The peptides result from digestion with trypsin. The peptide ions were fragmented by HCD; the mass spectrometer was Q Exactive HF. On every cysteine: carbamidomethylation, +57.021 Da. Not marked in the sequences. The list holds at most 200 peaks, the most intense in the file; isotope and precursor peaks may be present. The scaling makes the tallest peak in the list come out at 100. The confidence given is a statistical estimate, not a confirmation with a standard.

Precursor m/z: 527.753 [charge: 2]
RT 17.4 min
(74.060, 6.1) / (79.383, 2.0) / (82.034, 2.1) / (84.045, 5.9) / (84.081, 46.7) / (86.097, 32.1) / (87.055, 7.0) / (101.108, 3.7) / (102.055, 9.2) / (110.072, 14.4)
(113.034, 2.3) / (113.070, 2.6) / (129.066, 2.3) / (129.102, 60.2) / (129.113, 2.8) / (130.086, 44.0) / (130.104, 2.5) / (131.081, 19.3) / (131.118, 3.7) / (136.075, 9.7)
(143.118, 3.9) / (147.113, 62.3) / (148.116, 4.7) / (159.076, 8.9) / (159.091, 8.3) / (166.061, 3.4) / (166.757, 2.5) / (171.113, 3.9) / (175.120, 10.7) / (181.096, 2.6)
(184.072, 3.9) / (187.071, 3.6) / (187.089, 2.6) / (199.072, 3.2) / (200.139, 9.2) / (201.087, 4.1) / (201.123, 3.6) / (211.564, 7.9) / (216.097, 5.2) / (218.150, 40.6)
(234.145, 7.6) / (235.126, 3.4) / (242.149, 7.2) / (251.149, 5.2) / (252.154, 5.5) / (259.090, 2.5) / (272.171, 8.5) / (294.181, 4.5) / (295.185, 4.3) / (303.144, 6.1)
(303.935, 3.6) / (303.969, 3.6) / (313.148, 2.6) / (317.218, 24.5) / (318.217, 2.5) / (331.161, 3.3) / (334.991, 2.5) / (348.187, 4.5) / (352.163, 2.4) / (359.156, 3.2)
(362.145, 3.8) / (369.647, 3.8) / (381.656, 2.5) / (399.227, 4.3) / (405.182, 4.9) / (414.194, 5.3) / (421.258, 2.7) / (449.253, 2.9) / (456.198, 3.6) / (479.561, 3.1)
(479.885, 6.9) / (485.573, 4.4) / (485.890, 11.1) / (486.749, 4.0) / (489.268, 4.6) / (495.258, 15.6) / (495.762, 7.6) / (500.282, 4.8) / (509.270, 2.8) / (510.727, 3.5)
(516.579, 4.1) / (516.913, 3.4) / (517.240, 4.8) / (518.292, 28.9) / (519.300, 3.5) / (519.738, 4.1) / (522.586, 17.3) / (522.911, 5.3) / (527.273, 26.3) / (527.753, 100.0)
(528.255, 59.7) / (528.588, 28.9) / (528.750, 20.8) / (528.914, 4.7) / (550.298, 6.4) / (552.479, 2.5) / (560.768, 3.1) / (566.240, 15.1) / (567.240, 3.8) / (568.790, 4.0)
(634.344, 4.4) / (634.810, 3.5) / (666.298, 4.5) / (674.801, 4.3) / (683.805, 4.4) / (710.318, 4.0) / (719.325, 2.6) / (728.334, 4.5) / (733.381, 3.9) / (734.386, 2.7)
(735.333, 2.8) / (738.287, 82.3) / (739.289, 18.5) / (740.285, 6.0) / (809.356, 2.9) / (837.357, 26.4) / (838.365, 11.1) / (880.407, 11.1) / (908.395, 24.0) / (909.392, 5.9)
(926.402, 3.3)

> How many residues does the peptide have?
A total of 9 residues.

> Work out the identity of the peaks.
147.113 [y1], 218.150 [y2], 317.218 [y3], 489.268 [y5], 735.333 [y7], 566.240 [b4], 738.287 [b6], 369.647 [b6 2+], 837.357 [b7], 908.395 [b8], 129.102 [y1-H2O], 130.086 [y1-NH3], 200.139 [y2-H2O], 201.123 [y2-NH3], 303.144 [b2-NH3], 809.356 [a7], 527.753 [prec 2+], 84.081 [K-NH3 immonium], 101.108 [K immonium], 129.113 [R immonium], 136.075 [Y immonium], 130.104 [y1-H2O 13C], 148.116 [y1 13C], 528.255 [prec 2+ 13C], 567.240 [b4 13C], 739.289 [b6 13C], 838.365 [b7 13C], 909.392 [b8 13C]

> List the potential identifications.
YRMDGDVAK 99%

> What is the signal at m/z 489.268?
m/z 489.268 is labelled y5, which refers to the last 5 residues (GDVAK), charge 1+.

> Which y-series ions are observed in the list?
y1, y2, y3, y5 and y7.

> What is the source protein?
Nebulin (Neb, A0A571BF58), residues 132 to 140; it is shared, with other genes numbering 1.

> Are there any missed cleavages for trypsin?
n = 1; after R2.